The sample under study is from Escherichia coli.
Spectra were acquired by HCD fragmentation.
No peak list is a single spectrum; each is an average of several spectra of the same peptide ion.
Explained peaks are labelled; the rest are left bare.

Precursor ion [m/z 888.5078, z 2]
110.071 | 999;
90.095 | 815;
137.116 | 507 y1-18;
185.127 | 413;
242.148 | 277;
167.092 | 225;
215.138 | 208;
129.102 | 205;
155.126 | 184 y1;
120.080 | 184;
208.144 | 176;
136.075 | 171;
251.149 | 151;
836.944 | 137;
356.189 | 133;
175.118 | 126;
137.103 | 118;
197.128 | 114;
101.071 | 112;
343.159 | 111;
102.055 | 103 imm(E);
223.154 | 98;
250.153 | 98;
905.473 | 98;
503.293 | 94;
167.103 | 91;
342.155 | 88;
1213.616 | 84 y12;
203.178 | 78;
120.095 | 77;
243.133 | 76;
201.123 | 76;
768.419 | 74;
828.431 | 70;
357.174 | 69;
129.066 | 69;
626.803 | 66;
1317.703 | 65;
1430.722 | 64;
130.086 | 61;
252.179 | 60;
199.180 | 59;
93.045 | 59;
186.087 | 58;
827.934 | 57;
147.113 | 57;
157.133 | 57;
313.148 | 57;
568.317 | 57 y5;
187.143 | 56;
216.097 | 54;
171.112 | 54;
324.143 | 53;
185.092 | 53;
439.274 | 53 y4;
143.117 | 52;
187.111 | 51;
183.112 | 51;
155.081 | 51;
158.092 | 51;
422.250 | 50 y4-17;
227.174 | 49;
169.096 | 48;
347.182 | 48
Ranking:
1) K[Label:13C(6)15N(2)]TLLVTTGSEAVENAVK[Label:13C(6)15N(2)] [90%]
Molecular formula: C64[13C]12H134N16[15N]4O27 | Calculated monoisotopic mass: 1775.0011 Da | Matched intensity: 13% | Source protein: 4-aminobutyrate aminotransferase GabT (gabT, P22256) | Residues: 104-120 | Taxon: Escherichia coli